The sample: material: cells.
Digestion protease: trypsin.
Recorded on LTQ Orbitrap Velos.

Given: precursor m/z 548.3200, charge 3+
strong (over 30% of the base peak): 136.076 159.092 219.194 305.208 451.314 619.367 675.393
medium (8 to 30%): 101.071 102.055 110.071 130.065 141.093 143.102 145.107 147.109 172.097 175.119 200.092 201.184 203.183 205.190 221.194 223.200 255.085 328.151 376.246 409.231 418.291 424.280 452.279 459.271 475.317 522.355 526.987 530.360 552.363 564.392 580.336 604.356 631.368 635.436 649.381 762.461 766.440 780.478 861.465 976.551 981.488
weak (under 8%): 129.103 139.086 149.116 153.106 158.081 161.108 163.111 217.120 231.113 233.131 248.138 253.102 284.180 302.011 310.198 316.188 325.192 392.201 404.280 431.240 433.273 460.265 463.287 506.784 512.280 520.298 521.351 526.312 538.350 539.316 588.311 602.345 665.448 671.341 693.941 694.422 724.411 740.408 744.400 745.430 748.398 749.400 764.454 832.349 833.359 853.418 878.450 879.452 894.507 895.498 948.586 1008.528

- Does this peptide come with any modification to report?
  Yep: an iTRAQ 8-plex tag on the N-terminus, oxidation on M6 and an iTRAQ 8-plex tag on K9.

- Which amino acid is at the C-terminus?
  K, that is, lysine.

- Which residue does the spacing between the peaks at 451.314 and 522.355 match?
  Delta = 71.041; match: alanine (A) (residue mass 71.037).

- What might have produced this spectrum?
  (itraq8)-AVEAWM(ox)LAK(itraq8)
Estimated confidence: very high, 99%
Also possible: nothing close

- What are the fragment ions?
  451.314 → y1
159.092 → immonium W
675.393 → b4
305.208 → whole tag
522.355 → y2
635.436 → y3
604.356 → b3
376.246 → b1
861.465 → b5
526.987 → p-CH4SO^3+
102.055 → immonium E
475.317 → b2
764.454 → y4-H2O
520.298 → y6^2+
1008.528 → b6

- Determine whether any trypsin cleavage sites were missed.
  The peptide contains none.

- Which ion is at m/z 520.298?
  m/z 520.298 represents y6^2+, namely the last 6 residues (AWMLAK), charge 2+.

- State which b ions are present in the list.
  b1, b2, b3, b4, b5 and b6.

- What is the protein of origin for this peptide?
  Uncharacterized protein (PTTT1_LOCUS52584, A0A8J9SJM0), residues 133 to 141.